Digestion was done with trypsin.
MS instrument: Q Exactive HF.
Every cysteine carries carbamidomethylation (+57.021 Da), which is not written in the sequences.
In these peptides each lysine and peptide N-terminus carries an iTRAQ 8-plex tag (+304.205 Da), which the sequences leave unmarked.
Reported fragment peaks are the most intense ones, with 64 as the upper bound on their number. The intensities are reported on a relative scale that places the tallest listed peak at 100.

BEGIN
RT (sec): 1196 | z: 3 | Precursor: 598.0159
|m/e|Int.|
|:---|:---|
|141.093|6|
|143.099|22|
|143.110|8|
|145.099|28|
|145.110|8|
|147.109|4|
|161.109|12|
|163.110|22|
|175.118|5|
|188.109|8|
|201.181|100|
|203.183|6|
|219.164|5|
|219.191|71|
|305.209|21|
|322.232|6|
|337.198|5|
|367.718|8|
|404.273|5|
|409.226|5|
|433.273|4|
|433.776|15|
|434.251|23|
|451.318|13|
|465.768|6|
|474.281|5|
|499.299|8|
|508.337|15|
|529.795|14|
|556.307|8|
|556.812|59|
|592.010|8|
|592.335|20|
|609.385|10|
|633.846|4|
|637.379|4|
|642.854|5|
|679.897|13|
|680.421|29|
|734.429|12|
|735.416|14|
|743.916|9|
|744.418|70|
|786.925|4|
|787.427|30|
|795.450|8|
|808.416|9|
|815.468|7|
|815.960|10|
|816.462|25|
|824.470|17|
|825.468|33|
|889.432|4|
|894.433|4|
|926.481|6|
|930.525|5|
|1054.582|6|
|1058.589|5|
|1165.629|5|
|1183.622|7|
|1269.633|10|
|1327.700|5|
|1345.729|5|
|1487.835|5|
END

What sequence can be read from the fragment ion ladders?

Precursor record: m/z 598.0159 | charge 3+ | neutral mass 1791.026 Da.

Here is the y series, read from the C-terminus and starting from water plus a proton (19.018):
y1 451.318: +432.300 = K(+304.21)
y2 508.337: +57.019 = G
y3 609.385: +101.048 = T
y4 680.421: +71.036 = A
y5 795.450: +115.029 = D
y6 926.481: +131.031 = M
Whole peptide (MH+) minus the last y ion: 865.55 = a gap that fits E + K(+304.21), after taking off the terminal +304.21 (order open)

Putting the steps together: [gap 865.55]MDATGK. This is not a full sequence.

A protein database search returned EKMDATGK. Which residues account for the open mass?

The gap of 865.55 is [+304.2054]-EK[+304.2054], calculated 865.548.
The whole peptide comes to 1791.033 Da, against 1791.026 measured.

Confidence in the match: high, 99%
Identified fragments: {"whole tag": 305.21, "b2(2+)": 433.78, "b1": 434.25, "y1": 451.32, "b3(2+)": 499.30, "y2": 508.34, "b4(2+)": 556.81, "prec-H2O(3+)": 592.01, "b5(2+)": 592.34, "y3": 609.39, "b6-H2O(2+)": 633.85, "b6(2+)": 642.85, "y7(2+)": 679.90, "y4": 680.42, "y5": 795.45, "y6": 926.48, "b5-H2O": 1165.63}
Likely co-fragmented peptide: RPDGSIQPGEK, charge 3, m/z 598.01; its peaks: y3 637.38, y4 734.43, b6 930.53, b7 1058.59